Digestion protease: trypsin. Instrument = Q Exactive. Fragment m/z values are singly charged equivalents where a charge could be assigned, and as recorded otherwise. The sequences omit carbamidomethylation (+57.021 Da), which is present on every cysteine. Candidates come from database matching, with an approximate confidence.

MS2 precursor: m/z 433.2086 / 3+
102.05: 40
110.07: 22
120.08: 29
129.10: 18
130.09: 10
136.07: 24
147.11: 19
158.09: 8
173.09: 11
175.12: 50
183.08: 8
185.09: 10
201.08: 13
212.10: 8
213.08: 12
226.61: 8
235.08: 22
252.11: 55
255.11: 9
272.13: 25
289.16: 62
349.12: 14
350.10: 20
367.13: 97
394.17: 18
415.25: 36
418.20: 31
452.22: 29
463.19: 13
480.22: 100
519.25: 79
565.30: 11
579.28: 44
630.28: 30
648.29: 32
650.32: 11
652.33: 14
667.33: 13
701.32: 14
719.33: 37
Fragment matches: 175.12 y1, 289.16 y2, 418.20 y3, 519.25 y4, 648.29 y5, 719.33 y6, 252.11 b2, 367.13 b3, 480.22 b4, 579.28 b5, 650.32 b6, 158.09 y1-NH3, 272.13 y2-NH3, 630.28 y5-H2O, 701.32 y6-H2O, 235.08 b2-NH3, 349.12 b3-H2O, 350.10 b3-NH3, 463.19 b4-NH3, 452.22 a4, 173.09 internal AE-CO, 183.08 internal AE-H2O, 201.08 internal AE, 102.05 imm E, 110.07 imm H
ID: NHDLVAETENR, secure, 99%
Monoisotopic mass: 1296.6058 Da; Precursor error: -1.4 ppm; Backbone bonds with an ion: 9 of 10; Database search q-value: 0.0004; Neutral mass: 1296.604 Da